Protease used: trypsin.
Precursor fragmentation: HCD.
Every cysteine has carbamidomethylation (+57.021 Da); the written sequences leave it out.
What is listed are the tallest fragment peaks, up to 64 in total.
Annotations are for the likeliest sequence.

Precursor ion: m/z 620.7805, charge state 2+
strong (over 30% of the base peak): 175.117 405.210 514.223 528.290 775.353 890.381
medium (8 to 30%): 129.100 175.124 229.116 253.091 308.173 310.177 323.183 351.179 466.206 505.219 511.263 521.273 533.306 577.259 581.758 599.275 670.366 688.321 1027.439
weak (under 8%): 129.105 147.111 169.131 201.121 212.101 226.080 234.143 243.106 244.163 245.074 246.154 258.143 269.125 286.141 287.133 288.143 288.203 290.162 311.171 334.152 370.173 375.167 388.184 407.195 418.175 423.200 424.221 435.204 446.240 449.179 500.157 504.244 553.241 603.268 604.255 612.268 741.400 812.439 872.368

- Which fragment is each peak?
  y(1) +R = 175.117 | y(2) +A = 246.154 | y(5) +PGQ = 528.290 | y(6) +C = 688.321 | y(7) +S = 775.353 | y(7)^2 = 388.184 | y(8) +D = 890.381 | y(9) +H = 1027.439 | y(9)^2 = 514.223 | b(3) +(carb)-GLH = 351.179 | b(4) +D = 466.206 | b(5) +S = 553.241 | y(5)-NH3 = 511.263 | y(8)-H2O = 872.368 | y(9)-H2O^2 = 505.219 | a(3) = 323.183 | precursor-NH3^2 = 612.268 | HDSC internal = 500.157

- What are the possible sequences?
  (carb)-GLHDSCPGQAR
Posterior probability: 99%

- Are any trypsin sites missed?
  The peptide contains none.

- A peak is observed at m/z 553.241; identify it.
  m/z 553.241 is due to b(5), that is, the first 5 residues (GLHDS), charge 1+.

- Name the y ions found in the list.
  y1, y2, y5, y6, y7, y8 and y9.